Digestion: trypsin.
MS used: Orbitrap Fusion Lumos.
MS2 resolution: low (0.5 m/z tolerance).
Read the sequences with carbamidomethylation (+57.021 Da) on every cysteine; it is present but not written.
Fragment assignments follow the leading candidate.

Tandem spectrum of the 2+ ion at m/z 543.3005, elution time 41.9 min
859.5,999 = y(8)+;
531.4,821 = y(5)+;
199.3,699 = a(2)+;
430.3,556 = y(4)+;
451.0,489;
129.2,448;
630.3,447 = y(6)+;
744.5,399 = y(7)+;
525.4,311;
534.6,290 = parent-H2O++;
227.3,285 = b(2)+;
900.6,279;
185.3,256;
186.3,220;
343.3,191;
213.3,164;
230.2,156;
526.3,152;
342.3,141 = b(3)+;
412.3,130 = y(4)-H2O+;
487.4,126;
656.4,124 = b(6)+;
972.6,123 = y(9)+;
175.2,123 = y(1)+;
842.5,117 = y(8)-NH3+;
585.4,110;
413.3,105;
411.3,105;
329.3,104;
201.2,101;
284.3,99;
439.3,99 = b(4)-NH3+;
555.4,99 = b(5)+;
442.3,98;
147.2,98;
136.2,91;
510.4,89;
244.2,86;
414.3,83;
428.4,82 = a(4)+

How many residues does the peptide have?
Its length is 10 residues.

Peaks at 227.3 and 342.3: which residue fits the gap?
The gap equals 115.0 and corresponds to aspartate (D), which has a residue mass of 115.0.

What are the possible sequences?
LLDNVTPSAR
Reliability: 0.99